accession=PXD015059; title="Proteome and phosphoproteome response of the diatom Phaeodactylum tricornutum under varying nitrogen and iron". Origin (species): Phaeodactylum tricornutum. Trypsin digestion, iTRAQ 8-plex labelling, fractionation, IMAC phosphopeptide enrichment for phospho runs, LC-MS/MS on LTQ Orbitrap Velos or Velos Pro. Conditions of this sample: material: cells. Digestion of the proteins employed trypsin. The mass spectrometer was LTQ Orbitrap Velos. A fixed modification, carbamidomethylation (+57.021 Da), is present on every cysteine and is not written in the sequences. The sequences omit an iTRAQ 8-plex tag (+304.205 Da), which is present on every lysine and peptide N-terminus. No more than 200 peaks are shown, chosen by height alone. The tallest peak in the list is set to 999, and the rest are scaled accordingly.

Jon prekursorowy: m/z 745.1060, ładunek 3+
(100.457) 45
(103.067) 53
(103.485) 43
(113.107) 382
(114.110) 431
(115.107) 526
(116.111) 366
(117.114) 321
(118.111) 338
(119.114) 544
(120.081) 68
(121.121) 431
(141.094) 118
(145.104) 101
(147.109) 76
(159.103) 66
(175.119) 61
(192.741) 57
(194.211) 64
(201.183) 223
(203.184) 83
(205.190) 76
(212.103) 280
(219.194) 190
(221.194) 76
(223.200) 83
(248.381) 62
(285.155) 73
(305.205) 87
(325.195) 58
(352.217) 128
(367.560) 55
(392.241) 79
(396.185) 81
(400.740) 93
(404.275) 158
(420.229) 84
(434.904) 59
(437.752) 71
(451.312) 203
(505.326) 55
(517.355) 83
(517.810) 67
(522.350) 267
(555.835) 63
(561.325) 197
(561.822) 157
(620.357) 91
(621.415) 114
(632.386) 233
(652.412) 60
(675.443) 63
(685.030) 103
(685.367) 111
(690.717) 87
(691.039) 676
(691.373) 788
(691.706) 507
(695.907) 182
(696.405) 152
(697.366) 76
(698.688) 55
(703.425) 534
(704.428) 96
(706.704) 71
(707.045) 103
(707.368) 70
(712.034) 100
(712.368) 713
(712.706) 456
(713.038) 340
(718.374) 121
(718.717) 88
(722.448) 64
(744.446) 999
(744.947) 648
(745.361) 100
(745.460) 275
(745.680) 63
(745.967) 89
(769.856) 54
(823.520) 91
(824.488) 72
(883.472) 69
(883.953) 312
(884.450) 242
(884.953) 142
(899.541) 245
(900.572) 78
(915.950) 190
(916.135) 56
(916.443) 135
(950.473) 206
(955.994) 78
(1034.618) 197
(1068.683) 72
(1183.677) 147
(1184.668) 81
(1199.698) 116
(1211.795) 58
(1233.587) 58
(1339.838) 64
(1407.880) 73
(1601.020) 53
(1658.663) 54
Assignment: VIDAPVQTAPNTTVAK
Match probability: 0.99
Calculated mass: 2232.2939 Da
Precursor error: +1.0 ppm
Explained intensity: 31%
Taxon: Phaeodactylum tricornutum
What each peak is: reporter ion 113.107; reporter ion 114.110; reporter ion 115.107; reporter ion 116.111; reporter ion 117.114; reporter ion 118.111; reporter ion 119.114; reporter ion 121.121; b1 404.275; y1 451.312; y2-NH3 505.326; b2 517.355; y7 2+ 517.810; y2 522.350; y3 621.415; b3 632.386; b4 703.425; b4 isotope 704.428; y5 823.520; b6 899.541; y7 1034.618; b9 1199.698